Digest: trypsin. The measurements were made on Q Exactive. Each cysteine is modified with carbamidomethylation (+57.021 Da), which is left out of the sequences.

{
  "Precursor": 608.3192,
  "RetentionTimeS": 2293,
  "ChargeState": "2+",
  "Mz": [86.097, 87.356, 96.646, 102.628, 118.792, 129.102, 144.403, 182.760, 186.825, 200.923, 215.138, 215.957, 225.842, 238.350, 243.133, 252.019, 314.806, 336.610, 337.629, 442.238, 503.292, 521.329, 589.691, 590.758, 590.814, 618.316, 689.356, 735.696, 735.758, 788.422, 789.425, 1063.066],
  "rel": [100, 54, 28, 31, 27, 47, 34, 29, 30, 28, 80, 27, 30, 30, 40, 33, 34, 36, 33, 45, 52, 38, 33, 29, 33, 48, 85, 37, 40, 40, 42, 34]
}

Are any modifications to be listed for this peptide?
No reportable modification.

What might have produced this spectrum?
LEGQVADLQSR
Est. probability: 0.99

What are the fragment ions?
immonium L/I = 86.097; a2 = 215.138; b2 = 243.133; y4 = 503.292; y5 = 618.316; y6 = 689.356; y7 = 788.422

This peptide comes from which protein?
Myosin, heavy chain 11a, smooth muscle (MYH11, A0A671WNR2), residues 1250 to 1260.

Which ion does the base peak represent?
m/z 86.097, ion immonium L/I, the immonium ion of leucine or isoleucine.